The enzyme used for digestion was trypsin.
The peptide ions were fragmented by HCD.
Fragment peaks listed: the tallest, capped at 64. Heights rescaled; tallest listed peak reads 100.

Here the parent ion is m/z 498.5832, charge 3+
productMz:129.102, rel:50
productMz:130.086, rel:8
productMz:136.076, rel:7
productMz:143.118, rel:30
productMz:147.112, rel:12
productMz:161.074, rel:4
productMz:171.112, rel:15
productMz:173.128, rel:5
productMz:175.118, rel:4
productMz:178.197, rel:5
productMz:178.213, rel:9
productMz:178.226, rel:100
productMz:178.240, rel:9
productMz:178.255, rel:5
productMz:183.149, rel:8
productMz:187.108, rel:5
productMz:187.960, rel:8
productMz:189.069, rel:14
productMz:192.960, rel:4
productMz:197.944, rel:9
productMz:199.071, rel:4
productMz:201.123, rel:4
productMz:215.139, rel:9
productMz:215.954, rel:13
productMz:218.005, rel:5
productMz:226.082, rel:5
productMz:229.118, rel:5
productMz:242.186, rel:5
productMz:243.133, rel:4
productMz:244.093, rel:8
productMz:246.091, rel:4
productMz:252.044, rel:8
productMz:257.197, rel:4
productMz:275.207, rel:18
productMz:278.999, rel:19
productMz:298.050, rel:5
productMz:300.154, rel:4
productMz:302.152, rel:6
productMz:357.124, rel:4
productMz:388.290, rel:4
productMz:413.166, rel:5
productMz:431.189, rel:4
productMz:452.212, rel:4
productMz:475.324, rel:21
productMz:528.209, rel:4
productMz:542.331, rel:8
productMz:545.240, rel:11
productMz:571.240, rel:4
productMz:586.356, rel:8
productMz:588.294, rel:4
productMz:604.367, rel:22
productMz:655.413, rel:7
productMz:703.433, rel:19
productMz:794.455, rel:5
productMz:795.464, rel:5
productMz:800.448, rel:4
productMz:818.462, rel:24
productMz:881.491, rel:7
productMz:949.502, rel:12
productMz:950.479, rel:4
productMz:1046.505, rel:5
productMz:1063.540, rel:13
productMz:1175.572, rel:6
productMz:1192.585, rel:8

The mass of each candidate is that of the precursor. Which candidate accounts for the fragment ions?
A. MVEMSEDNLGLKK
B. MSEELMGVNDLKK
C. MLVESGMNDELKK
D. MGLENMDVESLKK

Answer: D (MGLENMDVESLKK).

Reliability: 99%
Marked peaks: 129.102 y1-H2O; 130.086 y1-NH3; 147.112 y1; 161.074 a2; 189.069 b2; 257.197 y2-H2O; 275.207 y2; 300.154 internal GLE; 302.152 b3; 388.290 y3; 431.189 b4; 475.324 y4; 528.209 b5-NH3; 545.240 b5; 586.356 y5-H2O; 604.367 y5; 703.433 y6; 800.448 y7-H2O; 818.462 y7; 949.502 y8; 1046.505 y9-NH3; 1063.540 y9; 1175.572 y10-NH3; 1192.585 y10